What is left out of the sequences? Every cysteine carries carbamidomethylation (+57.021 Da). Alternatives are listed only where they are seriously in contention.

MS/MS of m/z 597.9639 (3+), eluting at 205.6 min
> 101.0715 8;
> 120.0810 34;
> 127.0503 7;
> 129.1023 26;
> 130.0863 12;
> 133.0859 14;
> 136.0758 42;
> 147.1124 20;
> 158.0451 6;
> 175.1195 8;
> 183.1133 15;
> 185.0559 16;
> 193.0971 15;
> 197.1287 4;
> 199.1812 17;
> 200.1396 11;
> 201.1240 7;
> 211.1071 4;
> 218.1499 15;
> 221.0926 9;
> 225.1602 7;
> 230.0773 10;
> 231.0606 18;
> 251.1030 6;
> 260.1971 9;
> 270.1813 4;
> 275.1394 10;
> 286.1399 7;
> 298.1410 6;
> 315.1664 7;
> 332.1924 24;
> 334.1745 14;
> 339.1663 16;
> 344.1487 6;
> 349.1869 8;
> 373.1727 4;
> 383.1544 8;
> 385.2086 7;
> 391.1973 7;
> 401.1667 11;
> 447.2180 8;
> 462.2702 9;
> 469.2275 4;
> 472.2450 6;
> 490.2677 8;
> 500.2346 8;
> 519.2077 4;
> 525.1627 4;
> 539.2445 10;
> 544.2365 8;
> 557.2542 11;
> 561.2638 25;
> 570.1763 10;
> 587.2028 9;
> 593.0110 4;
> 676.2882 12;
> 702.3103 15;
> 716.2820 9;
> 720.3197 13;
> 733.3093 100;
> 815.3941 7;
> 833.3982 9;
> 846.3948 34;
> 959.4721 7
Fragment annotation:
147.11 y1
218.15 y2
332.19 y3
447.22 y4
561.26 y5
676.29 y6
733.31 y7
846.39 y8
959.47 y9
231.06 b2
344.15 b3
401.17 b4
500.23 b5
557.25 b6
720.32 b7
833.40 b8
129.10 y1-H2O
130.09 y1-NH3
200.14 y2-H2O
201.12 y2-NH3
315.17 y3-NH3
544.24 y5-NH3
716.28 y7-NH3
383.15 b4-H2O
539.24 b6-H2O
702.31 b7-H2O
815.39 b8-H2O
373.17 a4
193.10 int GY-CO
221.09 int GY
230.08 int DN
270.18 int LGV
286.14 int DLG
334.17 int GYL
385.21 int DLGV
136.08 Y immonium
Proposed peptide: N[+0.9840]DLGVGYLLIGDNDNAK (99%)
PTMs: deamidation on N1; Mass error: +0.7 ppm; Share of listed intensity explained: 68%; Organism: Homo sapiens; Order not fixed by the main ion series: N1-D2

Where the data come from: In terms of species, the sample is from Homo sapiens. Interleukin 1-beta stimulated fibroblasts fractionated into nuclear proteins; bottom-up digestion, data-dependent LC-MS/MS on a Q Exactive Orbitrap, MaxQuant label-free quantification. The sample: material: fibroblast cells; treatment: interleukin 1-beta; extract: nuclear protein fraction; method: data-dependent LC-MS/MS, Q Exactive, label-free. Proteins were proteolysed with trypsin. These are HCD spectra.